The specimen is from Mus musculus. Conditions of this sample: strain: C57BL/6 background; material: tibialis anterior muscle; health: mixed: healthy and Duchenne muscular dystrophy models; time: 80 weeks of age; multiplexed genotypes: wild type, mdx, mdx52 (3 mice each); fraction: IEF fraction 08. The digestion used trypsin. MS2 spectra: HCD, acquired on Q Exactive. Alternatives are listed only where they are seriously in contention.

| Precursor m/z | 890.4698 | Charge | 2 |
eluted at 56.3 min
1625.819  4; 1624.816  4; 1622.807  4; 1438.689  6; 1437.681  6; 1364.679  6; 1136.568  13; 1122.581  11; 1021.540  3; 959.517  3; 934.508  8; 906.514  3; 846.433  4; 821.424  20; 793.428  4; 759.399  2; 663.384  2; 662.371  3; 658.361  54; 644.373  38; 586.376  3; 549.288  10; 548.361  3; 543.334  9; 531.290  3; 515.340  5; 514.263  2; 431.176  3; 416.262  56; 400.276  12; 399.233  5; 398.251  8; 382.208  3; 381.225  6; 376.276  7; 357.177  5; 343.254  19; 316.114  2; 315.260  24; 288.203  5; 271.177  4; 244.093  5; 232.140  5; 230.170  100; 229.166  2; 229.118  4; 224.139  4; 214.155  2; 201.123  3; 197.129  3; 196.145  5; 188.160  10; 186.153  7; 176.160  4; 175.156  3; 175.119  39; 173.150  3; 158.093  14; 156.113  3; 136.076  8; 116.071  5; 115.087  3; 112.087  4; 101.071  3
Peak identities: 175.12 -> y1 +R | 288.20 -> y2 +L | 416.26 -> y3 +Q | 531.29 -> y4 +D | 644.37 -> y5 +L | 759.40 -> y6 +D | 846.43 -> y7 +S | 959.52 -> y8 +I | 1122.58 -> y9 +Y | 1437.68 -> y12 +GEE | 343.25 -> b1 +(+229.16)-I | 400.28 -> b2 +G | 658.36 -> b4 +EE | 821.42 -> b5 +Y | 934.51 -> b6 +I | 1021.54 -> b7 +S | 1136.57 -> b8 +D | 1364.68 -> b10 +LD | 158.09 -> y1-NH3 | 271.18 -> y2-NH3 | 398.25 -> y3-H2O | 399.23 -> y3-NH3 | 514.26 -> y4-NH3 | 315.26 -> a1 | 793.43 -> a5 | 906.51 -> a6 | 201.12 -> int(IS) | 229.12 -> int(DL) | 244.09 -> int(DQ) | 316.11 -> int(GEE) | 357.18 -> int(LDQ) | 431.18 -> int(SDLD) | 101.07 -> Imm-Q | 112.09 -> Imm-R-NH3 | 136.08 -> Imm-Y | 230.17 -> cleaved tag | 1438.69 -> y12 M+1
Top candidate: (+229.16)-IGEEYISDLDQLR, very high, 99%
PTMs: a TMT 6/10/11-plex tag on the N-terminus
Formula: C75[13C]4H127N18[15N]O27
Theoretical neutral mass: 1778.9253 Da
Mass error: -0.2 ppm
Protein: Glycogen phosphorylase, muscle form (PYGM, P00489)
Position in protein: 508-520
Species: Oryctolagus cuniculus